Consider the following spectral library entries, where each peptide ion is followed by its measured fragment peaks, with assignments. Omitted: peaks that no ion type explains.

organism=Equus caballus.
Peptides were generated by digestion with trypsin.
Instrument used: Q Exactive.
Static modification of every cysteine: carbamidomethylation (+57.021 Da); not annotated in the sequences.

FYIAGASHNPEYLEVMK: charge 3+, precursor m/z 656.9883
{120.080, 227} = immonium F
{136.075, 245} = immonium Y
{147.113, 57} = y1
{278.153, 95} = y2
{283.144, 1000} = a2
{311.138, 614} = b2
{377.221, 41} = y3
{424.222, 130} = b3
{506.265, 38} = y4
{630.309, 45} = y10^2
{737.853, 452} = y13^2
{764.859, 71} = y14-NH3^2
{773.370, 501} = y14^2
{782.411, 44} = y6
{821.405, 46} = y15-NH3^2
{829.912, 645} = y15^2
{1008.505, 208} = y8
{1122.546, 98} = y9
Assignment confidence: confident